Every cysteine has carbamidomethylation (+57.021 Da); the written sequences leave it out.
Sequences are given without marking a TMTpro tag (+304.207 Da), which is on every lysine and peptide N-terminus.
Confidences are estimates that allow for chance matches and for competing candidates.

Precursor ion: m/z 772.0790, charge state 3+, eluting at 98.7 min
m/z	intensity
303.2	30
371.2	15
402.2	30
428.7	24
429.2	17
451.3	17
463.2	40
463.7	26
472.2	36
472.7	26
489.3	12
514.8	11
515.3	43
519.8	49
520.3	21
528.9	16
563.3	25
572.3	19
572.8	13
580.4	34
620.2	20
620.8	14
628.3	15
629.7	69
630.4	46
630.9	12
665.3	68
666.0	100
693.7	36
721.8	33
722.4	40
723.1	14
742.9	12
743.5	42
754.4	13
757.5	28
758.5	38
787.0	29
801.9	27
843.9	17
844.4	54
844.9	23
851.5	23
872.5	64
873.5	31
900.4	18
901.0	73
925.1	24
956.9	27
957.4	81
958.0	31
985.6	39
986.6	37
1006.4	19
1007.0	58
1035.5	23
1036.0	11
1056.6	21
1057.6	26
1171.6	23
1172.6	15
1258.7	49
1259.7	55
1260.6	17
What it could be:
1. AIHDDSISDALDEILVGAR (99%)
Modifications: only the fixed ones | Formula: C93[13C]7H165N25[15N]2O35 | Calculated monoisotopic mass: 2313.2137 Da | Cleavages seen: 14 of 18 | Protein match: Rossmann fold nucleotide-binding protein (KY5_5805c, A0A291QHA3) | Position in protein: 141-159 | Neutral mass: 2313.215 Da
What each peak is: b15²⁺ 957.4, b9²⁺ or y12²⁺ 629.7, b10²⁺ 665.3, y8 872.5, b16²⁺ 1007.0, b13²⁺ 844.4, y12 or b9 1258.7, y5 515.3, y9 985.6, b6²⁺ 472.2, b11²⁺ 721.8, y8 isotope 873.5, y4 402.2, y3 303.2, y7 757.5, b5²⁺ 428.7, y16²⁺ 844.9, y11 1171.6, b17²⁺ 1035.5, y10 or b7 1056.6, b8²⁺ 572.3, b14²⁺ 900.4, y10²⁺ or b7²⁺ 528.9, b4²⁺ 371.2, y11 isotope 1172.6, b9-H2O²⁺ or y12-H2O²⁺ 620.8, b2 489.3

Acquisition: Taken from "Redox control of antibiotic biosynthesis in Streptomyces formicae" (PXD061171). The sample under study is from Streptomyces formicae. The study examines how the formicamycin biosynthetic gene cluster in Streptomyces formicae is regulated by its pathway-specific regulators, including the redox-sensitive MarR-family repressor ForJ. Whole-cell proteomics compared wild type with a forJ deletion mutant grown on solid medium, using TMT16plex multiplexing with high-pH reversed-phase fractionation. Sample conditions: material: whole-cell biomass; medium: SFM agar; time: 5 days growth. Proteins were subjected to digestion with trypsin. Instrument: Orbitrap Eclipse, CID. Low-resolution MS/MS; allow 0.5 m/z on fragment masses.